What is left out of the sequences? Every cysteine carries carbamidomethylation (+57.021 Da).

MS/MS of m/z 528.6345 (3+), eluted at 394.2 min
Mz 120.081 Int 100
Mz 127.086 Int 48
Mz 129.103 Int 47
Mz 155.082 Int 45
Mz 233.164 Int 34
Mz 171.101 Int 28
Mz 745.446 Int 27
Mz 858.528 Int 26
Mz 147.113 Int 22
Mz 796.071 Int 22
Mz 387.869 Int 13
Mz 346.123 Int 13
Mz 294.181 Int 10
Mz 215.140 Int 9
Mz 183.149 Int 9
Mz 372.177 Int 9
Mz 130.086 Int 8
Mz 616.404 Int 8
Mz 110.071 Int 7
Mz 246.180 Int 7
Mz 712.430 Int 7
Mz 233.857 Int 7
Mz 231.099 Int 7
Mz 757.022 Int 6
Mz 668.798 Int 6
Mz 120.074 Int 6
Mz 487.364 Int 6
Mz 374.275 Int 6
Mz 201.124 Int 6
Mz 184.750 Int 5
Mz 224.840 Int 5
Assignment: GPLTEDILEEIKVK
P(correct): 0.99
Elemental formula: C71H122N16O24
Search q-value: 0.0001
Source protein: Actin-related protein 10 (TRIADDRAFT_59766, B3S6D4)
Position in protein: 201-214
Fragment matches: 127.086 (a2), 129.103 (y1-H2O), 130.086 (y1-NH3), 147.113 (y1), 155.082 (b2), 246.180 (y2), 346.123 (internal-TED), 372.177 (internal-LEE), 374.275 (y3), 487.364 (y4), 616.404 (y5), 745.446 (y6), 858.528 (y7)

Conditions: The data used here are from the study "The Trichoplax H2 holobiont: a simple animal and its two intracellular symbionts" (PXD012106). The sample was sourced from Trichoplax sp. H2. Digestion was done with trypsin. The fragmentation method was HCD, and the measurements were made on Q Exactive.